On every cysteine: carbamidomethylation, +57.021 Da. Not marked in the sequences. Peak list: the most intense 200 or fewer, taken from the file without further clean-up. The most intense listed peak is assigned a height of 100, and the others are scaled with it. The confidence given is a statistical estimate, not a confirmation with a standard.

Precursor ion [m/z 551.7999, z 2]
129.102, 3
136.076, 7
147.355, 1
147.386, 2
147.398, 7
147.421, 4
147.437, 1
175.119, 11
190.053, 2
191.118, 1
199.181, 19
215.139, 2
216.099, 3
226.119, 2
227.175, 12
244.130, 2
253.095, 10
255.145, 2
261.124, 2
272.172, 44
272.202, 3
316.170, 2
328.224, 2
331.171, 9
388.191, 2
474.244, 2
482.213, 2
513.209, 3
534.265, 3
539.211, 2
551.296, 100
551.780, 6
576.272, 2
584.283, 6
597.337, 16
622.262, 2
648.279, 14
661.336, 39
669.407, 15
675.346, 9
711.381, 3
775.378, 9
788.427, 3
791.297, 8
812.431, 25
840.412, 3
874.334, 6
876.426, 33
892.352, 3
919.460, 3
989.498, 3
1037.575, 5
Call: ILTNPEIM[+15.9949]R (confident)
Modified residues: oxidation on M8
Matched intensity: 38%
Residues the ladder does not order: P5-M8
Explained peaks: 175.12 -> y1; 199.18 -> a2; 227.18 -> b2; 328.22 -> b3; 331.17 -> y5^2+; 388.19 -> y6^2+; 597.34 -> y5-CH4SO; 661.34 -> y5; 711.38 -> y6-CH4SO; 775.38 -> y6; 812.43 -> y7-CH4SO; 876.43 -> y7

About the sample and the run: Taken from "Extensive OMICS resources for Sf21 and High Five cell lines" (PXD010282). Organisms in this study: Spodoptera frugiperda and Trichoplusia ni. Recorded for this sample: strain: High Five; material: cells; extract: tryptic peptides, high pH reversed-phase prefractionated; method: MaxQuant Andromeda peak list, HCD FTMS. Digestion: trypsin. Fragments with a clear isotope pattern were recalculated as singly charged ions.